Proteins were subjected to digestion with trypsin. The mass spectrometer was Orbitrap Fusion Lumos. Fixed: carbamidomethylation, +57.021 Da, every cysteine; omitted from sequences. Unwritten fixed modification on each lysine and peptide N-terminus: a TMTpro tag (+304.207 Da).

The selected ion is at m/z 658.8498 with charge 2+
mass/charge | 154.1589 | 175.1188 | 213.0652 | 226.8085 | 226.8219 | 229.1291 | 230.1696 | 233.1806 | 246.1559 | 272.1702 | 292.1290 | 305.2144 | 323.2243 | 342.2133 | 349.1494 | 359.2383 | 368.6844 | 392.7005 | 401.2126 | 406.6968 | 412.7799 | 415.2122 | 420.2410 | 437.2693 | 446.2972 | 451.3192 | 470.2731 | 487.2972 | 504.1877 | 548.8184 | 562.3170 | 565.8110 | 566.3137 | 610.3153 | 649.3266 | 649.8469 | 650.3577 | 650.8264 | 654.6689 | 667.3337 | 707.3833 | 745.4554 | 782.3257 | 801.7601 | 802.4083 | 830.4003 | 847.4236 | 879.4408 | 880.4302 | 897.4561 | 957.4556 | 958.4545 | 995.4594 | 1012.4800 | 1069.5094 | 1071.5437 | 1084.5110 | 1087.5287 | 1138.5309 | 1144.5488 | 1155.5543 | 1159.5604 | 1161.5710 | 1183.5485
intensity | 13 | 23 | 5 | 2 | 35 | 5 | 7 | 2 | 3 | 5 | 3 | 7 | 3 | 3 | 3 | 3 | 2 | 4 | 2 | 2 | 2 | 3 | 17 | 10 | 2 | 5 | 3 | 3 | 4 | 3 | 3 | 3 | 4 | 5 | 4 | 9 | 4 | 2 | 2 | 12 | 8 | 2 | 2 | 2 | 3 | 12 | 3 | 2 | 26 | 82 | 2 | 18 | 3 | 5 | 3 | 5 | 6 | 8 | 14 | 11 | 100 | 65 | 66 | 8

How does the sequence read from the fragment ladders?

With m/z 658.8498 and charge 2+, the precursor has a neutral mass of 1315.685 Da.

y series, C-terminal residue first, counted from water plus a proton (19.018):
y1 175.1188: +156.1010 = R
y2 246.1559: +71.0371 = A
y3 359.2383: +113.0824 = L/I
y4 487.2972: +128.0589 = Q
y5 650.3577: +163.0605 = Y
y6 707.3833: +57.0256 = G
y7 897.4561: +190.0728 = W(+3.99)
Mass difference, last y ion to MH+: 419.24 = D with the terminal +304.21

b ions, from the N-terminus, starting at a proton (1.007):
b1 420.2410: +419.2337 = D with the terminal +304.21
b2 610.3153: +190.0743 = W(+3.99)
b3 667.3337: +57.0184 = G
b4 830.4003: +163.0666 = Y
b5 958.4545: +128.0542 = Q
b6 1071.5437: +113.0892 = L/I
Delta mass, final b ion to full peptide (MH+ minus water): 227.14 = possibly A + R, or L/I + N, or Q + V

Peptide: DW[Trp->Kynurenin]GYQLAR | calculated mass: 1315.685 Da. The steps do not tell L from I, so the letters chosen there are not shown by the ladders.

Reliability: 0.90
Assigned peaks:
175.12,y1
229.13,y2-NH3
246.16,y2
305.21,whole tag
342.21,y3-NH3
349.15,int GYQ
359.24,y3
420.24,b1
470.27,y4-NH3
487.30,y4
610.32,b2
649.33,b3-H2O
649.85,p-H2O(2+)
650.36,y5
667.33,b3
707.38,y6
802.41,a4
830.40,b4
880.43,y7-NH3
897.46,y7
958.45,b5
1071.54,b6